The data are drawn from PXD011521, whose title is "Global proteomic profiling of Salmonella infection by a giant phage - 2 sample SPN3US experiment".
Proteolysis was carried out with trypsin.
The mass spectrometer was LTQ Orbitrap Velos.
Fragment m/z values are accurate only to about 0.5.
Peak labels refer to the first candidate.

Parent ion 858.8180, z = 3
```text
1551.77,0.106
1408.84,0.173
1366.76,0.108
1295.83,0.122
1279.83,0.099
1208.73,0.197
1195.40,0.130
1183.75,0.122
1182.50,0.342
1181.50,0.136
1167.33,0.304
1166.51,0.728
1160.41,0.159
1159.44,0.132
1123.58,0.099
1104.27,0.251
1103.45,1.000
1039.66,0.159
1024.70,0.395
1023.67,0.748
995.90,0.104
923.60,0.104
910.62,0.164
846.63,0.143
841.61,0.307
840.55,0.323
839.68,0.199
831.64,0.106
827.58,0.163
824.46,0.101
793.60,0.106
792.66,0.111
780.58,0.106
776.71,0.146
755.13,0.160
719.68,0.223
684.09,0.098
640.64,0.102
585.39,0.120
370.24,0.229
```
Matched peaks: {"1103.45": "y20²⁺", "1023.67": "y9", "1166.51": "b22²⁺ or y10", "1024.70": "y9 iso1", "840.55": "b8", "370.24": "b4", "1208.73": "b12", "1408.84": "b14", "827.58": "y7", "776.71": "b15²⁺", "1195.40": "y22²⁺", "1295.83": "y11", "585.39": "y5", "1366.76": "y12", "1551.77": "b15", "995.90": "b19²⁺", "640.64": "b13²⁺", "1279.83": "b13", "684.09": "y12²⁺"}
Proposed peptides:
* NAALPILFAALLAEE(+14.02)PVEIQNVPK (0.30)
* NAALPILFAALLAE(+14.02)EPVEIQNVPK (0.10)
* another sequence or form (0.60)
Positional isomers that this scan does not fully resolve.